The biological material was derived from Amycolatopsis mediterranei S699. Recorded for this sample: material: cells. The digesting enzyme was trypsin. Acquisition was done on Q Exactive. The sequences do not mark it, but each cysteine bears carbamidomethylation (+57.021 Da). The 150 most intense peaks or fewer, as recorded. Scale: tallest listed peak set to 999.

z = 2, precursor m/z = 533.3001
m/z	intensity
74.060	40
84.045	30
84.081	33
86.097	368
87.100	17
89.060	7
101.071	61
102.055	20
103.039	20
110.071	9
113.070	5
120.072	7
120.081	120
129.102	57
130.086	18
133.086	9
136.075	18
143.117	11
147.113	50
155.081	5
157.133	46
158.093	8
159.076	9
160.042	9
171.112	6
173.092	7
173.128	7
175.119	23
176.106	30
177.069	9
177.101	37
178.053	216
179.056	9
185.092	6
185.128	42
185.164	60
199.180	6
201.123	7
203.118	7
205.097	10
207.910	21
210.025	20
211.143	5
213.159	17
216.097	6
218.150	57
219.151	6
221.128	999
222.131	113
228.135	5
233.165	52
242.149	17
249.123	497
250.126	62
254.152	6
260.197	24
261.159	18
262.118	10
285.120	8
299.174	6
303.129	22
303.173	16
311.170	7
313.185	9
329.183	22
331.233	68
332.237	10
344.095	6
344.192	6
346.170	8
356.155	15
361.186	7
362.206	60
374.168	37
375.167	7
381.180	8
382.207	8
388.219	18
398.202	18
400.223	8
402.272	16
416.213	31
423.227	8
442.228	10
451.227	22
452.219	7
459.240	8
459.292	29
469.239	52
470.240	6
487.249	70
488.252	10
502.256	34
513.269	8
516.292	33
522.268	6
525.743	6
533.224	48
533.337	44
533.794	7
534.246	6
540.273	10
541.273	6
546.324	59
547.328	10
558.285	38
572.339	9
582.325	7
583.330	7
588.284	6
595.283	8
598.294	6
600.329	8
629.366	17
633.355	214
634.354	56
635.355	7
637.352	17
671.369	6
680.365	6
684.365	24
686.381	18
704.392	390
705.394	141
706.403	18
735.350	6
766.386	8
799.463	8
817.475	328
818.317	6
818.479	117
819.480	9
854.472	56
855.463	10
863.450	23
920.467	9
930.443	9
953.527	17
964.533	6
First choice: TFIASSGALAK
Probability correct: 0.99
Modified residues: none; Chemical formula: C48H80N12O15; Calculated mass: 1064.5866 Da; Intensity explained: 72%; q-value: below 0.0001; Protein's organism: Amycolatopsis mediterranei
Annotation:
| m/z | ion |
|---|---|
| 221.128 | a_2 |
| 249.123 | b_2 |
| 704.392 | y_8 |
| 86.097 | imm L/I |
| 817.475 | y_9 |
| 633.355 | y_7 |
| 705.394 | y_8 isotope |
| 120.081 | imm F |
| 818.479 | y_9 isotope |
| 222.131 | a_2 isotope |
| 331.233 | y_3 |
| 250.126 | b_2 isotope |
| 362.206 | b_3 |
| 546.324 | y_6 |
| 218.150 | y_2 |
| 129.102 | y_1-H2O |
| 634.354 | y_7 isotope |
| 233.165 | internal-FI-CO |
| 147.113 | y_1 |
| 157.133 | internal-IA-CO |
| 185.128 | internal-IA |
| 74.060 | a_1 |
| 84.081 | imm K-NH3 |
| 459.292 | y_5 |
| 329.183 | internal-SGAL |
| 303.129 | internal-ASSG |
| 261.159 | internal-FI |
| 706.403 | y_8 2nd isotope |
| 130.086 | y_1-NH3 |
| 686.381 | y_8-H2O |
| 87.100 | imm L/I isotope |
| 242.149 | internal-GAL |
| 402.272 | y_4 |
| 547.328 | y_6 isotope |
| 332.237 | y_3 isotope |
| 819.480 | y_9 2nd isotope |
| 313.185 | internal-GALA |
| 159.076 | internal-AS |
| 799.463 | y_9-H2O |
| 201.123 | y_2-NH3 |
| 635.355 | y_7 2nd isotope |
| 216.097 | internal-SGA |
| 344.192 | b_3-H2O |
| 219.151 | y_2 isotope |